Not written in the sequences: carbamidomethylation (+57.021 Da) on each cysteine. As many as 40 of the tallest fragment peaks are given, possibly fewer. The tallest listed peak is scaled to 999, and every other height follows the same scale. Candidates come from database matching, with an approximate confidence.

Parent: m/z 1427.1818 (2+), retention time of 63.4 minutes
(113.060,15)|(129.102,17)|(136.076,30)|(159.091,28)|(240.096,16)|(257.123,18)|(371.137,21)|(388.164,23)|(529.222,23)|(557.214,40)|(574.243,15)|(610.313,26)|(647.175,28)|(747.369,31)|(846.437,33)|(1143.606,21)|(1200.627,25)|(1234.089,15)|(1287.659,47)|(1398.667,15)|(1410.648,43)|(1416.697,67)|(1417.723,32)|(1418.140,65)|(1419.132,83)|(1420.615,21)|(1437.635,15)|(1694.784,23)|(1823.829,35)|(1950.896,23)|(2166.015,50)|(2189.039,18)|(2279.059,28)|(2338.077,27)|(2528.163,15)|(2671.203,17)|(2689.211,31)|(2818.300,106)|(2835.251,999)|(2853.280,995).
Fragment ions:
610.313 → y4
747.369 → y5 +H
846.437 → y6 +V
1143.606 → y9 +PSI
1200.627 → y10 +G
1287.659 → y11 +S
1416.697 → y12 +E
1694.784 → y14 +YD
1823.829 → y15 +E
257.123 → b2 +QQ
388.164 → b3 +M
574.243 → b4 +W
1437.635 → b11
240.096 → b2-NH3
371.137 → b3-NH3
557.214 → b4-NH3
1420.615 → b11-NH3
136.076 → imm Y
159.091 → imm W
Best match: QQMWISKQEYDESGPSIVHRKCF, high, 99%
Mass error: +4.1 ppm | Share of listed intensity explained: 17% | Neutral mass: 2852.349 Da | Stretches of unproven order: I5-Q8, Y10-D11, P15-I17, R20-F23

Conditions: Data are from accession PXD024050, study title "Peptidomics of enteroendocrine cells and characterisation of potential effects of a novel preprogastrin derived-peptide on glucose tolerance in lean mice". This one is from Mus musculus. Keep in mind that nobody digested this sample with a protease before measuring it. Acquired on Q Exactive.